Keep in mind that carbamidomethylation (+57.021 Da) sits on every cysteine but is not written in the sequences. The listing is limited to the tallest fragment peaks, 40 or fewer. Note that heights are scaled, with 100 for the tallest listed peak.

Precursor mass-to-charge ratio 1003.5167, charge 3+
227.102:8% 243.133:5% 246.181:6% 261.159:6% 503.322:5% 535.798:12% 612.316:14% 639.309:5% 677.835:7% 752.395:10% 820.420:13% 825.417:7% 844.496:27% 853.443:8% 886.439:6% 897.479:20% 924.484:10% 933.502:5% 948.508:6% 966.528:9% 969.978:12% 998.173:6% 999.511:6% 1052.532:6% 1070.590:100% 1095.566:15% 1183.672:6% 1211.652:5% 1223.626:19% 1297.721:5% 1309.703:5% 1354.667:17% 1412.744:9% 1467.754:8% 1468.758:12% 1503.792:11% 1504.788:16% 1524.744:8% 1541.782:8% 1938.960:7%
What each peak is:
246.181: y2
503.322: y4
844.496: y7
1070.590: y9
535.798: y9++
1183.672: y10
1297.721: y11
1412.744: y12
1541.782: y13
639.309: b6
752.395: b7
853.443: b8
966.528: b9
1095.566: b10
1223.626: b11
612.316: b11++
1354.667: b12
677.835: b12++
1467.754: b13
1938.960: b17
969.978: b17++
1524.744: y13-NH3
948.508: b9-H2O
227.102: int(PE)
243.133: int(LE)
1468.758: b13 M+1
Possible peptides: {"TTGLEHLTLEQMLEDNLPEPMLKEVK": 0.99}
Mass error: +1.2 ppm | Backbone bonds with an ion: 15 of 25 | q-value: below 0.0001 | Species: Nasonia vitripennis | Neutral mass: 3007.528 Da

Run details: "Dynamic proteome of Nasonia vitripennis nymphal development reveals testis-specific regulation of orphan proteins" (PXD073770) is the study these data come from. The sample under study is from Nasonia vitripennis. Proteins were cut into peptides with trypsin. Which instrument? Q Exactive HF.